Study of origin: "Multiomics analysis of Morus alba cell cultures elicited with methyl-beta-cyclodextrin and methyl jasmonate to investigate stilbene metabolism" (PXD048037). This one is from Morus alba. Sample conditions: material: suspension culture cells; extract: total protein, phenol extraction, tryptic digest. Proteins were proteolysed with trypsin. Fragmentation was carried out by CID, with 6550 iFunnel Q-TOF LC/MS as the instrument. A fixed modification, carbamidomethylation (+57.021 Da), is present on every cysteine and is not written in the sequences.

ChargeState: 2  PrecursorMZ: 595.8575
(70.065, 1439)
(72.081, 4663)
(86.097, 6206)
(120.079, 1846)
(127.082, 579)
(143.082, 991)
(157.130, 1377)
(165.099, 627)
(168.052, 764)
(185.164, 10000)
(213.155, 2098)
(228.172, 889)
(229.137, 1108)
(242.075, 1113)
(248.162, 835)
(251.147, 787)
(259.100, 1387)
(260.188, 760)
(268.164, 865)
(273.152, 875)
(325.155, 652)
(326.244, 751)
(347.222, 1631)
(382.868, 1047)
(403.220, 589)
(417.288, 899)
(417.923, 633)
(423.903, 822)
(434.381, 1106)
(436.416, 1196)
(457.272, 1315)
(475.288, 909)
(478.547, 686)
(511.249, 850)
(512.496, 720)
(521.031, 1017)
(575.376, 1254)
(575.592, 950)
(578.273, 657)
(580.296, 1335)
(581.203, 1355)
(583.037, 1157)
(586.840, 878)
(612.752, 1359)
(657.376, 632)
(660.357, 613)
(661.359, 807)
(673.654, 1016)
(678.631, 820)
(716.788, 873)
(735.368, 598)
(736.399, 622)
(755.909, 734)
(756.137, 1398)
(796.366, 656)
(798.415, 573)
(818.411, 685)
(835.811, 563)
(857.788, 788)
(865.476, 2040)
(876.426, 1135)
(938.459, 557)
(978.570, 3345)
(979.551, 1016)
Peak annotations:
347.222,y3 +SLK
475.288,y4 +Q
865.476,y7 +NYL
978.570,y8 +I
326.244,b3 +LVI
457.272,y4-18
185.164,a2
72.081,immonium V
86.097,immonium L/I
Candidates, best first:
  LVINYLQSLK (probable, 90%)
Modifications: none; Chemical formula: C56H95N13O15; Monoisotopic mass: 1189.7071 Da; Error: -5.5 ppm; Bonds covered: 4 of 9; Neutral mass: 1189.700 Da; Order not fixed by the main ion series: L1-V2, N4-L6, S8-K10